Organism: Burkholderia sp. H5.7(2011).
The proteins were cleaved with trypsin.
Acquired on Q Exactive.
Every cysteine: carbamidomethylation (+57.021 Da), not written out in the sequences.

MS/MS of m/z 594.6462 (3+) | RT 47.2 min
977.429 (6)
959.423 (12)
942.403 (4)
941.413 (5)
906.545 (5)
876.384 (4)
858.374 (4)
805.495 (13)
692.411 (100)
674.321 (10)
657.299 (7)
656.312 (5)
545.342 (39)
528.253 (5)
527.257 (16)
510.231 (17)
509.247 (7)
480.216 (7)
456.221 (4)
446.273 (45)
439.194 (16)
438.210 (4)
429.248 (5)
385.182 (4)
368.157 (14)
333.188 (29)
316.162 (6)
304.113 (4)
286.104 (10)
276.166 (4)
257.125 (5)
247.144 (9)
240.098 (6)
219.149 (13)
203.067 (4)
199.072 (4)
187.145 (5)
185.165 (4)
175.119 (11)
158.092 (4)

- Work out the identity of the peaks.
  692.411 is y6, 446.273 is y4, 545.342 is y5, 333.188 is y3, 510.231 is b5-NH3, 527.257 is b5, 439.194 is b4-NH3, 368.157 is b3-NH3, 805.495 is y7, 219.149 is int(FV-CO), 959.423 is b9-H2O, 175.119 is y1, 674.321 is b6, 286.104 is int(SDT-H2O), 247.144 is int(FV), 657.299 is b6-NH3, 509.247 is b5-H2O, 977.429 is b9, 240.098 is b2-NH3, 316.162 is y3-NH3, 656.312 is b6-H2O, 429.248 is y4-NH3, 257.125 is b2, 906.545 is y8, 876.384 is b8, 858.374 is b8-H2O, 456.221 is b4, 276.166 is y2, 438.210 is b4-H2O, 158.092 is y1-NH3, 304.113 is int(SDT), 203.067 is int(SD), 385.182 is b3

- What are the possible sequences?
  QQQAAFSDTIFVIGTR (confidence 99%)

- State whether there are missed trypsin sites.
  Zero.

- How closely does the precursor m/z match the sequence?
  The calculated m/z comes out at 594.6442, for an error of +3.3 ppm.

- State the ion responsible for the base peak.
  Ion y6 is the peak at m/z 692.411: the last 6 residues (FVIGTR), charge 1+.

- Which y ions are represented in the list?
  y1, y2, y3, y4, y5, y6, y7 and y8.